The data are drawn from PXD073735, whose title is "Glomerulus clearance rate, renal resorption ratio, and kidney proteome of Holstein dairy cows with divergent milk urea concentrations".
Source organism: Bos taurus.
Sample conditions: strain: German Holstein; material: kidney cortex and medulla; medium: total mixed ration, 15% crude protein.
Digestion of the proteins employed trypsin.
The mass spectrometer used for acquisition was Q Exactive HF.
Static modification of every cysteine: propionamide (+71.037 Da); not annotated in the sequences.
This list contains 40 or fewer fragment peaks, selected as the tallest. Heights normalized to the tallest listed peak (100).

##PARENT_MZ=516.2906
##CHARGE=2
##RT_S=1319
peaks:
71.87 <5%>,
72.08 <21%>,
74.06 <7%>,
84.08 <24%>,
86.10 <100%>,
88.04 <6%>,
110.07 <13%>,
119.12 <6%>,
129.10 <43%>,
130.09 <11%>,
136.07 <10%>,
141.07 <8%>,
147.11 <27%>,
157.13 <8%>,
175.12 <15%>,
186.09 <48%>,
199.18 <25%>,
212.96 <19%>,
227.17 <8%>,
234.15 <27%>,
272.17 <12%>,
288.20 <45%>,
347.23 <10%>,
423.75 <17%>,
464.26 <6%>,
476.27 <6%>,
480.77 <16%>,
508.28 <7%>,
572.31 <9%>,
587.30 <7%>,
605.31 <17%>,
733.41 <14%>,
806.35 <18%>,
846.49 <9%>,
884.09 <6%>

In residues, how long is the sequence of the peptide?
Residue count: 9.

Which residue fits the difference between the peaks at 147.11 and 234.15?
Gap of 87.04 observed, consistent with residue mass 87.03 for serine (S).

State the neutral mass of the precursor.
It is 1030.567 Da, since (m/z − 1.00728) × 2 gives that value.

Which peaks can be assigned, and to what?
84.08 imm(K-NH3) | 86.10 imm(L/I) | 129.10 y1-H2O+ | 130.09 y1-NH3+ | 147.11 y1+ | 186.09 b2+ | 234.15 y2+ | 347.23 y3+ | 423.75 y7++ | 476.27 y4+ | 480.77 y8++ | 587.30 y5-H2O+ | 605.31 y5+ | 733.41 y6+ | 846.49 y7+

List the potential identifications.
ANLKEEISK
Posterior probability: 0.99
Runners-up: none found

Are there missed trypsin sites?
After K4; 1 in total.

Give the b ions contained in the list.
b2.

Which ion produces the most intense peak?
m/z 86.10: imm(L/I), the immonium ion of leucine or isoleucine.

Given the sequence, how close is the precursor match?
m/z calculated: 516.2902. Resulting error: +0.7 ppm.